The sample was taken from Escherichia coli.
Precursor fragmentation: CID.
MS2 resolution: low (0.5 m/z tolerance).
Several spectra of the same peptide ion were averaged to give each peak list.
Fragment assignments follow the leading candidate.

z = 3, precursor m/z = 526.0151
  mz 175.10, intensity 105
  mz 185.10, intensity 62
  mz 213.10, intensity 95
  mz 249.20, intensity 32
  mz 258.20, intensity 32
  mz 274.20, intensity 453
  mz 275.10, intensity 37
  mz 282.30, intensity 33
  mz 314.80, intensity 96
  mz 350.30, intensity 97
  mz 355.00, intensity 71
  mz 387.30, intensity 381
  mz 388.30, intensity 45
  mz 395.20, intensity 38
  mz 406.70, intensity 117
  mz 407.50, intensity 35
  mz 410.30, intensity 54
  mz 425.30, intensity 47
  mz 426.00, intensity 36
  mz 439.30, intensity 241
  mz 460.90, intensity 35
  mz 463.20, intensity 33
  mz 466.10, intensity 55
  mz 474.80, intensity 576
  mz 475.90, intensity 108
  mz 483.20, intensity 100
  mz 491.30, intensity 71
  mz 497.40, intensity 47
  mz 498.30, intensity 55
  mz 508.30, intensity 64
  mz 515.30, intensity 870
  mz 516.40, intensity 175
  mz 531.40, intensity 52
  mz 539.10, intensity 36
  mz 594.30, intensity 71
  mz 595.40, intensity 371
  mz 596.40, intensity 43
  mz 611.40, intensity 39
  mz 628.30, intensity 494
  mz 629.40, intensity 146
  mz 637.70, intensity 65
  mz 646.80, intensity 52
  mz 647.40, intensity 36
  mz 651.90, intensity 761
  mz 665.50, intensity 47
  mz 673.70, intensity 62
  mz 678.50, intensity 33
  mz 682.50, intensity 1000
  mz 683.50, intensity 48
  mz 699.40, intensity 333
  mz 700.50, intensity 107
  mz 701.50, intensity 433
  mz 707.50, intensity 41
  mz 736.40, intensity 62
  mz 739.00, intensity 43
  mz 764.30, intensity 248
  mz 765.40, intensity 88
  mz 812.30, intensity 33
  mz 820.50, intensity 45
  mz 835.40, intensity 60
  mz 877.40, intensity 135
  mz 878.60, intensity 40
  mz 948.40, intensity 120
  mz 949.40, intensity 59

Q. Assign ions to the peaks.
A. y1 +R (175.10), y2 +V (274.20), y3 +I (387.30), y4 +Q (515.30), y5 +L (628.30), y5 2+ (314.80), y6 +A (699.40), y6 2+ (350.30), y7 2+ +I (406.70), y13 2+ (682.50), y14 2+ +L (739.00), b2 +VL (213.10), b5 +AAK (483.20), b8 +PAI (764.30), b9 +I (877.40), b9 2+ (439.30), b10 +A (948.40), b10 2+ (474.80), b11 2+ +L (531.40), b12 2+ +Q (595.40), b13 2+ +I (651.90), b14 2+ +V (701.50), y4-NH3 (498.30), a2 (185.10), y3 13C (388.30), y4 13C (516.40), y5 13C (629.40), y6 13C (700.50), b8 13C (765.40), b9 13C (878.60), b10 13C (949.40)

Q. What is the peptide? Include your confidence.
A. VLAAKPAIIALQIVR
Match confidence: high
Competing matches: none close

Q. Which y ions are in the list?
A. y1, y2, y3, y4, y5, y6, y7, y13 and y14.